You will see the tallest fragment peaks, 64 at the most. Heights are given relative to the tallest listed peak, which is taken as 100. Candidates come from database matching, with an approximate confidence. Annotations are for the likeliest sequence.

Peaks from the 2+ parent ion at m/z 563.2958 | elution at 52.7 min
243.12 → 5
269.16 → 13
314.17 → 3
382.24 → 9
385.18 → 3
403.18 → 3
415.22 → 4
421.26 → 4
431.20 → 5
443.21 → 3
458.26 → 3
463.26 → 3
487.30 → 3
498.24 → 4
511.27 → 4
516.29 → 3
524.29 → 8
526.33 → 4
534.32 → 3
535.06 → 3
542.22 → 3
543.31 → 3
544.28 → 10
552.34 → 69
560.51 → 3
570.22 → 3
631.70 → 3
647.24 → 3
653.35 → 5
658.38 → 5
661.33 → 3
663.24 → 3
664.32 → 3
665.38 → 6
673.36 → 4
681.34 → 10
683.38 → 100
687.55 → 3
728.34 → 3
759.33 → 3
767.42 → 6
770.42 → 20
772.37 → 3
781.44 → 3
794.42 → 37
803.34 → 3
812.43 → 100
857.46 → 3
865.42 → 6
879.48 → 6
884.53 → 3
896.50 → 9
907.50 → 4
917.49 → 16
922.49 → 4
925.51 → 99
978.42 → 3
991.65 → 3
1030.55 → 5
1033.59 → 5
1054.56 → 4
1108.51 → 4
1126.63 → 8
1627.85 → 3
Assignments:
- y2, 269.16
- y3, 382.24
- y5, 552.34
- y6, 683.38
- y7, 812.43
- y8, 925.51
- y8²⁺, 463.26
- y9, 1054.56
- b3, 314.17
- b4, 443.21
- b8, 857.46
- y7-H2O, 794.42
- y8-H2O, 907.50
- a4, 415.22
Best candidate: AELEMGLLHL
Confidence: confident
Mods: none | Mass error: -11.5 ppm | Backbone bonds with an ion: 7 of 9 | Species: Homo sapiens | Order not shown by the fragments: G6-L7, H9-L10

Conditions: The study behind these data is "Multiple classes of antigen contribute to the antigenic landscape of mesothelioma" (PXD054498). The sample was obtained from Homo sapiens. Sample details: material: pleural effusion cells; clinical group: epithelioid malignant pleural mesothelioma; extract: HLA class I peptides (W6/32 immunoprecipitation). The peptides went into the measurement without being digested by a protease. Instrument | Bruker Daltonics timsTOF series.